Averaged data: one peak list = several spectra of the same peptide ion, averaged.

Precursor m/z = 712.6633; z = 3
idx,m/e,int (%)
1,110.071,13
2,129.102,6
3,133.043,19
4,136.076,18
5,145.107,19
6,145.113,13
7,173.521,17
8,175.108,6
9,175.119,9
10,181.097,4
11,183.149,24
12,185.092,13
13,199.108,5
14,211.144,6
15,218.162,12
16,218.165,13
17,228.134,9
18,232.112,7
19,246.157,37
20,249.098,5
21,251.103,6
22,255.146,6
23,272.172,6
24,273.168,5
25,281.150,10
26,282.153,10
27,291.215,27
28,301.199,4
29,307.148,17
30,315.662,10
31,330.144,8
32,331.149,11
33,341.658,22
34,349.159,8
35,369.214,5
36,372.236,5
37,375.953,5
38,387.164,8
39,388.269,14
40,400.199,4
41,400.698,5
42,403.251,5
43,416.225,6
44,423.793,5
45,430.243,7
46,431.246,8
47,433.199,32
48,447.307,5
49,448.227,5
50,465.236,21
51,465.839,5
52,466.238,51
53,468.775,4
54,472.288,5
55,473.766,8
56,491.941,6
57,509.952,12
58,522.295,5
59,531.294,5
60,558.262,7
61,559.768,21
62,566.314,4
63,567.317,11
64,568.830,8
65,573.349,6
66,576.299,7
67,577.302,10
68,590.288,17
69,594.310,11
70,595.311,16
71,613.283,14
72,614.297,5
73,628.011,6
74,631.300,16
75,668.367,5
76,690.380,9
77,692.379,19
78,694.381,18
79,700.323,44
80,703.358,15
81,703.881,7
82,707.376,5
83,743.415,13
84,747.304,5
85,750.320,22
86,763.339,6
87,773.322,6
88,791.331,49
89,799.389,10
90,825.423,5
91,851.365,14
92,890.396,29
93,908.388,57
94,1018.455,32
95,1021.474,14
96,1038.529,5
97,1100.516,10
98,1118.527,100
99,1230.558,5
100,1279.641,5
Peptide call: [iTRAQ4plex]-QC[Carbamidomethyl]PTC[Carbamidomethyl]VQPLGTC[Carbamidomethyl]SSGSPR (firm)
Mods: an iTRAQ 4-plex tag on the N-terminus, carbamidomethylation on C2, carbamidomethylation on C5 and carbamidomethylation on C12 | Chemical formula: C82[13C]3H142N27[15N]O30S3 | Intensity explained: 40% | Bonds covered: 14 of 17
Fragment ions: 175.119 y1 +R, 272.172 y2 +P, 416.225 y4 +GS, 590.288 y6 +SS, 750.320 y7 +C[Carbamidomethyl], 851.365 y8 +T, 908.388 y9 +G, 1021.474 y10 +L, 1118.527 y11 +P, 559.768 y11 2+, 273.168 b1 +[iTRAQ4plex]-Q, 433.199 b2 +C[Carbamidomethyl], 631.300 b4 +PT, 791.331 b5 +C[Carbamidomethyl], 890.396 b6 +V, 1018.455 b7 +Q, 255.146 y2-NH3, 1100.516 y11-H2O, 613.283 b4-H2O, 773.322 b5-H2O, 763.339 a5, 369.214 internal-PLGT, 133.043 imm. C(cam), 145.107 whole tag, 614.297 b4-H2O iso1

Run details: Derived from Plasmodium falciparum. The data were collected using HCD fragmentation.